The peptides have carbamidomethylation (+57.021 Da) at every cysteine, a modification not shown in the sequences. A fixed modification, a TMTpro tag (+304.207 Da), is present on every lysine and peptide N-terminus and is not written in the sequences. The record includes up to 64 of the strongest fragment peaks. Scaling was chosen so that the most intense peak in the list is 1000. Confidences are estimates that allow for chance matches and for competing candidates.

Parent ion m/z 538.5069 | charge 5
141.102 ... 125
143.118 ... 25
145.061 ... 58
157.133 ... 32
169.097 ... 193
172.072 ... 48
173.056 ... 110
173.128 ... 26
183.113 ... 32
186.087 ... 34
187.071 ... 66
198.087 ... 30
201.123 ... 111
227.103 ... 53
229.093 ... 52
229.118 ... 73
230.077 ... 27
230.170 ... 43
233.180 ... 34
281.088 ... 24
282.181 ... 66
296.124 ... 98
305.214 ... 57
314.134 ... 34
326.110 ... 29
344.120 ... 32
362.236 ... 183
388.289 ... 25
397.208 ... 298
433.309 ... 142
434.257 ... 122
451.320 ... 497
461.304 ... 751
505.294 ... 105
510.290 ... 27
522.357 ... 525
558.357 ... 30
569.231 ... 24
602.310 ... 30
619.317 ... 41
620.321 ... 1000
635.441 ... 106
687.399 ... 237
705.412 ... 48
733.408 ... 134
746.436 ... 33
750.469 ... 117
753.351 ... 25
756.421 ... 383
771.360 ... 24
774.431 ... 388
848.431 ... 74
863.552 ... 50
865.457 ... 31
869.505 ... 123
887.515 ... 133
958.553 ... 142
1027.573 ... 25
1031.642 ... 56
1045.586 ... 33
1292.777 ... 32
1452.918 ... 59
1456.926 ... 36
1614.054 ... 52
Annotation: 451.320 [y1 +K] | 522.357 [y2 +A] | 635.441 [y3 +L] | 750.469 [y4 +D] | 863.552 [y5 +L] | 1031.642 [y7 +PA] | 362.236 [b1 +G] | 461.304 [b2 +V] | 558.357 [b3 +P] | 687.399 [b4 +E] | 774.431 [b5 +S] | 887.515 [b6 +L] | 958.553 [b7 +A] | 1045.586 [b8 +S] | 756.421 [b5-18] | 869.505 [b6-18] | 1027.573 [b8-18] | 433.309 [a2] | 746.436 [a5] | 141.102 [int(PA-28)] | 145.061 [int(SG)] | 169.097 [int(PA)] | 173.128 [int(SL-28)] | 183.113 [int(SL-18)] | 186.087 [int(GAG)] | 187.071 [int(GE)] | 201.123 [int(SL)] | 227.103 [int(PE)] | 229.118 [int(LD)] | 282.181 [int(LPA)] | 296.124 [int(PES-18)] | 314.134 [int(PES)] | 397.208 [int(PALD)] | 510.290 [int(PALDL)] | 305.214 [cleaved tag]
Best hit: GVPESLASGEGAGAGLPALDLAK - 99%
Mods: only the fixed ones
Elemental formula: C106[13C]14H200N26[15N]4O38
Calculated monoisotopic mass: 2687.4991 Da

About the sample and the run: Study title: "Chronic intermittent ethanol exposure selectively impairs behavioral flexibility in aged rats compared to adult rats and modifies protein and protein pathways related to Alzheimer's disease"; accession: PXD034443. Sample: Rattus norvegicus. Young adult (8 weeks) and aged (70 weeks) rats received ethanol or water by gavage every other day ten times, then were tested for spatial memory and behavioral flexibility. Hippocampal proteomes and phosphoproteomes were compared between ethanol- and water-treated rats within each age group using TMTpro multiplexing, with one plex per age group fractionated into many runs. The sample: material: hippocampus; time: aged (70 weeks old at start); tmt mix: ethanol gavage and water gavage rats; fraction: 2. The protease here was trypsin. The experiment used Q Exactive HF as its mass spectrometer.